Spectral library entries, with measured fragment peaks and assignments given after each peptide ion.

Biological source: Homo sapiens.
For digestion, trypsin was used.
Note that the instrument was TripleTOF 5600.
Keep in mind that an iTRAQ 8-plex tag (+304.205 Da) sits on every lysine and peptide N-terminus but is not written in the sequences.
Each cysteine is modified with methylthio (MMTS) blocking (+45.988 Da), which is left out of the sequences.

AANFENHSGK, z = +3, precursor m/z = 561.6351
102.05: 3.5 <Imm-E>
110.07: 100.0 <Imm-H>
139.09: 7.6
141.09: 15.6
143.10: 17.1
145.11: 16.4
147.11: 16.6
149.12: 6.8
157.10: 7.2
159.10: 8.5
161.11: 5.0
163.11: 8.3
186.09: 6.7
201.18: 60.0
203.18: 33.7
205.19: 18.4
207.09: 5.9
219.19: 27.6
221.20: 10.8
223.20: 10.2
225.10: 6.8
234.11: 5.5
235.08: 7.1
249.10: 4.5
252.11: 6.2
304.22: 5.1
305.21: 17.2
323.23: 4.1
345.21: 3.5
359.17: 3.8
375.24: 4.1
376.25: 42.3 <b1+>
419.29: 3.8 <a2+>
433.27: 5.4
434.25: 14.2
447.29: 19.9 <b2+>
451.32: 24.2 <y1+>
508.34: 27.6 <y2+>
530.78: 3.5
535.30: 5.0
555.63: 5.0 <parent-H2O+++>
563.30: 17.8
579.37: 7.6
595.37: 31.8 <y3+>
680.40: 9.6 <a4+>
681.36: 7.3
682.37: 3.5
689.86: 3.8
690.41: 5.9
707.44: 3.8
708.40: 13.7 <b4+>
710.38: 10.9
732.42: 7.6
732.43: 7.4 <y4+>
811.41: 5.2
837.43: 18.1 <b5+>
839.40: 16.0
951.48: 23.4 <b6+>
952.46: 4.8
952.52: 4.6
976.46: 4.1
1518.78: 3.8
1665.89: 13.2
1682.90: 39.1 <parent+>
Confidence: high, 90%